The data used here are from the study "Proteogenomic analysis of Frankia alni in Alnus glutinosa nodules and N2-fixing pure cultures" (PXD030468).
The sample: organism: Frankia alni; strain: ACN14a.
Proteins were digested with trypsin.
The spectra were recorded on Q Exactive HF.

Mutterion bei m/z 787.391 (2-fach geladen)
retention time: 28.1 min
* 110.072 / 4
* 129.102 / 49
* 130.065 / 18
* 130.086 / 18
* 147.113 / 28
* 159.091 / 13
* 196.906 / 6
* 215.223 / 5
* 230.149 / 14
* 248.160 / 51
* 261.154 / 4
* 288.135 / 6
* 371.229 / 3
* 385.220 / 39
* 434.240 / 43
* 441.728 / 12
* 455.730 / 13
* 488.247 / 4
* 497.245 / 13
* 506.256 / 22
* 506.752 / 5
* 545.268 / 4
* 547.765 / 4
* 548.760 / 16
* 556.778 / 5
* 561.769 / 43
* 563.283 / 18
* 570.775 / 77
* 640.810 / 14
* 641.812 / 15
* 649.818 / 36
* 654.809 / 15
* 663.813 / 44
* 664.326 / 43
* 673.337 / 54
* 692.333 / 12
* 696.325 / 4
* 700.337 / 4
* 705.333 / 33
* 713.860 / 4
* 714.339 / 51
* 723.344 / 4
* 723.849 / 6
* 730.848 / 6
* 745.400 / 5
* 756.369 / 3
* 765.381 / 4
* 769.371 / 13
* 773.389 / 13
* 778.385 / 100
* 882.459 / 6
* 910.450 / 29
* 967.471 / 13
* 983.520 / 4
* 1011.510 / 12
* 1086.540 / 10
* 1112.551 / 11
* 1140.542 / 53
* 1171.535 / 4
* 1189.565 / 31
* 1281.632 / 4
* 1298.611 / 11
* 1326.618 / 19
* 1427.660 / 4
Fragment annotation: 110.072 (immonium H), 129.102 (y_1-H2O), 130.086 (y_1-NH3), 147.113 (y_1), 159.091 (immonium W), 230.149 (y_2-H2O), 248.160 (y_2), 288.135 (internal-WT), 385.220 (b_3), 434.240 (y_3), 455.730 (b_8^2), 497.245 (b_9-H2O^2), 506.256 (b_9^2), 545.268 (y_4-H2O), 561.769 (b_10-H2O^2), 563.283 (y_4), 570.775 (b_10^2), 654.809 (b_11-H2O^2), 663.813 (b_11^2), 664.326 (y_5), 673.337 (y_11^2), 705.333 (b_12-H2O^2), 714.339 (b_12^2), 730.848 (y_12^2), 745.400 (a_7), 756.369 (b_7-NH3), 773.389 (b_7), 778.385 (p-H2O^2), 882.459 (a_8), 910.450 (b_8), 1011.510 (b_9), 1112.551 (a_10), 1140.542 (b_10), 1189.565 (y_10), 1326.618 (b_11), 1427.660 (b_12)
Ranking:
- IDRPGSFHTEWTK | firm
Formula: C71H104N20O21
Monoisotopic mass: 1572.7685 Da
Explained intensity: 80%
Cleavages seen: 9 of 12
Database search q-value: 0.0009
Neutral mass: 1572.767 Da